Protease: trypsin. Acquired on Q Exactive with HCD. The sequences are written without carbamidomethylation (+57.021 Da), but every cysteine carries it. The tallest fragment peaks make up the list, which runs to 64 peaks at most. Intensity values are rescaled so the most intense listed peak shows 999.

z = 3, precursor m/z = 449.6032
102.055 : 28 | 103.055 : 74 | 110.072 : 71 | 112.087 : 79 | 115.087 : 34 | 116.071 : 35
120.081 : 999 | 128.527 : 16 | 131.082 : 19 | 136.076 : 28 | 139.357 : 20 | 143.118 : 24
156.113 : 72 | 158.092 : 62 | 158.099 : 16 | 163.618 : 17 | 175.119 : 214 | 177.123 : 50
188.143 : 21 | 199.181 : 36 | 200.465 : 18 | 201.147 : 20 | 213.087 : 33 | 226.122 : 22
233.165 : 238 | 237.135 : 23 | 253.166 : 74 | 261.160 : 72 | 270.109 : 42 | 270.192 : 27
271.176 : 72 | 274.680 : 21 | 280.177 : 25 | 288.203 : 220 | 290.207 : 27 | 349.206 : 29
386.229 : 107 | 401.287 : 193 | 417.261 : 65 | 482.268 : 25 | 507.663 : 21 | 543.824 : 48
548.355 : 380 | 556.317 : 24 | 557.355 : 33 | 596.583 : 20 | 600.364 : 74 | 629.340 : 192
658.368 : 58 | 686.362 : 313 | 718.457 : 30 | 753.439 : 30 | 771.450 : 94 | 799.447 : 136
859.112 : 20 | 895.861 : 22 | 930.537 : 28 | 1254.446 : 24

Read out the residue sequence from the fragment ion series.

Precursor m/z 449.6032, charge 3+, neutral mass 1345.788 Da.

Start at 19.018 (water plus a proton) and follow the y series from the C-terminus:
y1 175.119: +156.101 = R
y2 288.203: +113.084 = L/I
y3 401.287: +113.084 = L/I
y4 548.355: +147.068 = F
y6 718.457: +170.102 = tentatively A + V, or G + L/I, order unknown
y8 930.537: +212.080 = tentatively D + P, order unknown
Last y ion to whole peptide (MH+): 416.26 = a stretch of undetermined residues

From a start of one proton (1.007), the b ions read from the N-terminal end:
b2 261.160: +260.153 = tentatively F + L/I, order unknown
b3 417.261: +156.101 = R
b5 629.340: +212.079 = tentatively D + P, order unknown
b6 686.362: +57.022 = G
b7 799.447: +113.085 = L/I

What the steps support is (260.153 Da)R(212.079 Da)GLFLLR; they leave the rest open. L stands for leucine or isoleucine, which have the same mass.

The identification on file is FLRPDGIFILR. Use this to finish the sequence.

260.153: FL, 260.152 by calculation
212.079: PD, 212.080 by calculation
Whole peptide: calculated 1345.787 Da, measured 1345.788.

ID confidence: 99%
Peak annotations:
175.119  y1
288.203  y2
401.287  y3
201.147  y3++
548.355  y4
274.680  y4++
718.457  y6
930.537  y8
543.824  y9++
600.364  y10++
261.160  b2
417.261  b3
629.340  b5
686.362  b6
799.447  b7
158.092  y1-NH3
270.192  y2-H2O
271.176  y2-NH3
233.165  a2
658.368  a6
771.450  a7
213.087  internal PD
270.109  internal PDG
112.087  Imm-R-NH3
120.081  Imm-F